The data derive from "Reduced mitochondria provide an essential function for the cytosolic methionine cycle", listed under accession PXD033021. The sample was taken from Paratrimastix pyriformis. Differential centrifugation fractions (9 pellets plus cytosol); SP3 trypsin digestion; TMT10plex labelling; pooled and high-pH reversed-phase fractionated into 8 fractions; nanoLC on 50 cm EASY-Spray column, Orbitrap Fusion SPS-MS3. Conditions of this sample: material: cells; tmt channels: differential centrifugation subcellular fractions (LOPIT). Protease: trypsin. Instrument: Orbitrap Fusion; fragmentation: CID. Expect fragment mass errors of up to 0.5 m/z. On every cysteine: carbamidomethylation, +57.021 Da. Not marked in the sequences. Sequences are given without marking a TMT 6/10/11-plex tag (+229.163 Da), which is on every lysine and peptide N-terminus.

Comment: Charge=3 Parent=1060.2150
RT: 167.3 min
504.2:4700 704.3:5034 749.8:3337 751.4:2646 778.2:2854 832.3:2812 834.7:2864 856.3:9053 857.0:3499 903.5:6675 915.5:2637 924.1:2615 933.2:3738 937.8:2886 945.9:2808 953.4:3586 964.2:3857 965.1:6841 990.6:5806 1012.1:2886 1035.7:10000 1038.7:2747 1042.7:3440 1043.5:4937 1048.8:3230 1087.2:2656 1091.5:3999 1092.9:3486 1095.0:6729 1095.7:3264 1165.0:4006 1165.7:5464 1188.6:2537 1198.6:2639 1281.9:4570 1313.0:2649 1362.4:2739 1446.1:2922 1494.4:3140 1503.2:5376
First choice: EQYMQSGQGFILVYTITSAQSLDTLR, 60%
Observed mass: 3177.623 Da
Explained peaks: y4 504.2; y6 704.3; b13^2 856.3; y8 903.5; b14^2 937.8; y9 990.6; b16-H2O^2 1035.7; y10 1091.5; b17^2 1095.0; b21^2 1281.9; b24^2 1446.1; b25^2 1503.2